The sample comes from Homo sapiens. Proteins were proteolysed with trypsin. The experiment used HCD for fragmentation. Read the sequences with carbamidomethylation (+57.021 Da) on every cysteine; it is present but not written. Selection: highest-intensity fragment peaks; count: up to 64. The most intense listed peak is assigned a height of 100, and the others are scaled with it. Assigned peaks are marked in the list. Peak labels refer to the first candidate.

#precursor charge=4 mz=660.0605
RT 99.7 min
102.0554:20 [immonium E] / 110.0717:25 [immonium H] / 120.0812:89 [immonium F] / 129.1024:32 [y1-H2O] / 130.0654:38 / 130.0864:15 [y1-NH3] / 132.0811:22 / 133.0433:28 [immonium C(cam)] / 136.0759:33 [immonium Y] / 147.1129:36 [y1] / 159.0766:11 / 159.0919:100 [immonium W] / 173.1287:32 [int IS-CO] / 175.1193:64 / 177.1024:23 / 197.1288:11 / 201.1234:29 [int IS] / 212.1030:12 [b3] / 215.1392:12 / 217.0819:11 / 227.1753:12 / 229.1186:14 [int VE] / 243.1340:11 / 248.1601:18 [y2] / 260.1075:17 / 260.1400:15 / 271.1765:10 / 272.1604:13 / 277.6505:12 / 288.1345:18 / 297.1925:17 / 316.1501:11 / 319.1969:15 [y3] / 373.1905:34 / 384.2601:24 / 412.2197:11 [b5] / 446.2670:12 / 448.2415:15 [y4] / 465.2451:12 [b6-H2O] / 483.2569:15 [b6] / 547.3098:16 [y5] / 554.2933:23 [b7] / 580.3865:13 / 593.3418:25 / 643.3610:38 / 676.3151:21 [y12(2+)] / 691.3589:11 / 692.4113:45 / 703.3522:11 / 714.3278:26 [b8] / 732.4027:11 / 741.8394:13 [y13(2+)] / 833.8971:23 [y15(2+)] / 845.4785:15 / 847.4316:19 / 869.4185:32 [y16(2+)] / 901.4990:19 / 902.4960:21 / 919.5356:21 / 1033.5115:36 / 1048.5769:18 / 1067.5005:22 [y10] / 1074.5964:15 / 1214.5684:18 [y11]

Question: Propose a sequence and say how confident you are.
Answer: PGGISAACWAALMHFGENGYVEATK
Match confidence: very strong, 99%
Further peaks fit a co-eluting peptide: SALENIVFAVTR/2 at m/z 660.37, with 159.0766 (b2), 175.1193 (y1), 272.1604 (b3), 593.3418 (y5), 692.4113 (y6), 919.5356 (y8), 1048.5769 (y9)